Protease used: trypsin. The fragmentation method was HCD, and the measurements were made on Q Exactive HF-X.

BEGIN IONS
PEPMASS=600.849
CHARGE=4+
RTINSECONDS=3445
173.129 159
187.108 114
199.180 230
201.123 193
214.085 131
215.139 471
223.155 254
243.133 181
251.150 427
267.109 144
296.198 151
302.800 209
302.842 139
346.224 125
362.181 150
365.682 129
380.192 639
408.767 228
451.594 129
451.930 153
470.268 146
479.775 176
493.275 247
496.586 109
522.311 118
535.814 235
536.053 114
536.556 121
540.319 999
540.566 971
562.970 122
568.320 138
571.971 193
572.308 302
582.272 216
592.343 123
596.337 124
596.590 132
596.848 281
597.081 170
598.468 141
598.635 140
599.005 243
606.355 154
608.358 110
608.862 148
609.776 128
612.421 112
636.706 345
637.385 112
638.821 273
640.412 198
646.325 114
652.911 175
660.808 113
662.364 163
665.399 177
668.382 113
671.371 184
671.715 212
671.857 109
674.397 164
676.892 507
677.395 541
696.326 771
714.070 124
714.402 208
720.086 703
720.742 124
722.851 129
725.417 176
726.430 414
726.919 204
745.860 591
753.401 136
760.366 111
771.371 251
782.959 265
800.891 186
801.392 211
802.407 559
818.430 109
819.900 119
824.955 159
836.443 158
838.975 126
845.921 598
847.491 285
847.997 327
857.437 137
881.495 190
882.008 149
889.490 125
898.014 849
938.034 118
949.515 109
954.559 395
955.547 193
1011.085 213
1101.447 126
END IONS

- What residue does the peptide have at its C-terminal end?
  Lysine (K)

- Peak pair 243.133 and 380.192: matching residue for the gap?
  The spacing comes out at 137.059. That corresponds to histidine (H), residue mass 137.059.

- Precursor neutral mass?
  2399.367 Da, i.e. (m/z − 1.00728) × 4.

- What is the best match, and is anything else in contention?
  LEHLITELVHQRDVTRSLIK (prob. 0.99)

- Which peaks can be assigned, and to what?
    215.139 a_2
  243.133 b_2
  362.181 b_3-H2O
  380.192 b_3
  408.767 y_7 2+
  451.594 y_11 3+
  451.930 y_11 3+ M+1
  493.275 b_4
  522.311 y_13 3+
  535.814 y_9-NH3 2+
  596.337 p-H2O 4+
  596.590 p-NH3 4+
  599.005 y_15 3+
  606.355 b_5
  608.358 y_10 2+
  608.862 y_10 2+ M+1
  636.706 y_16 3+
  668.382 y_11-NH3 2+
  674.397 y_17 3+
  676.892 y_11 2+
  677.395 y_11 2+ M+1
  714.402 b_18 3+
  720.086 y_18 3+
  726.430 y_12 2+
  782.959 y_13 2+
  818.430 b_7-H2O
  836.443 b_7
  838.975 y_14-NH3 2+
  847.491 y_14 2+
  847.997 y_14 2+ M+1
  889.490 y_15-NH3 2+
  898.014 y_15 2+
  954.559 y_16 2+
  1011.085 y_17 2+

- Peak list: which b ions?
  b2, b3, b4, b5, b7 and b18.

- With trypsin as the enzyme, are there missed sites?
  2 (after R12 and R16).

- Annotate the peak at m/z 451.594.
  The peak at m/z 451.594 is assigned to y_11 3+, which represents the last 11 residues (HQRDVTRSLIK), charge 3+.